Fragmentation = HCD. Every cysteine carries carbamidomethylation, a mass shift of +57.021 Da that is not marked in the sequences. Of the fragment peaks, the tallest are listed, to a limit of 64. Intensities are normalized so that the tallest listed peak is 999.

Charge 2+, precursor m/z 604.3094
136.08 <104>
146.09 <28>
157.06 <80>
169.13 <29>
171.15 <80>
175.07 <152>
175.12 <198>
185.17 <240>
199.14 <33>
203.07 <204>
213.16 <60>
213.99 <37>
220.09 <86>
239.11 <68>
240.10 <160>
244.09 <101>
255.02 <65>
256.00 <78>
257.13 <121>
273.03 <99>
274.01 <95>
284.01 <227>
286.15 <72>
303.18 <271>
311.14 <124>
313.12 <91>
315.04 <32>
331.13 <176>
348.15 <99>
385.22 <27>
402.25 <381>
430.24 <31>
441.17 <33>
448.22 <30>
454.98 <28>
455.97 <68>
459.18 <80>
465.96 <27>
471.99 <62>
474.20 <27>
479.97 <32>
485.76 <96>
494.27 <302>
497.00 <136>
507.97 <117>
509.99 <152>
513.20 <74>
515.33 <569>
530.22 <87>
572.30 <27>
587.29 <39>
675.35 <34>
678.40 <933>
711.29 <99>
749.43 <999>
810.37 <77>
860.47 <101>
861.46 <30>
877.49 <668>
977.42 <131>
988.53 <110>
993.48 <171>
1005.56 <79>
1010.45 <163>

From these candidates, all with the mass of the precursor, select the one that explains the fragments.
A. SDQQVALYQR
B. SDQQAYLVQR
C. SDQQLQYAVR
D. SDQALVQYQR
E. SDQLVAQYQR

The answer is B, SDQQAYLVQR. Compare the matched b and y ions: 8 for A, 12 for B, 7 for C, 6 for D and 6 for E.

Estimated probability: 0.99
What each peak is: 136.08 is Y immonium, 175.07 is a2, 175.12 is y1, 185.17 is internal-LV-CO, 203.07 is b2, 213.16 is internal-LV, 244.09 is internal-DQ, 257.13 is internal-QQ, 286.15 is y2-NH3, 303.18 is y2, 313.12 is b3-H2O, 331.13 is b3, 385.22 is y3-NH3, 402.25 is y3, 441.17 is b4-H2O, 459.18 is b4, 513.20 is b5-NH3, 515.33 is y4, 530.22 is b5, 678.40 is y5, 749.43 is y6, 860.47 is y7-NH3, 877.49 is y7, 988.53 is y8-NH3, 1005.56 is y8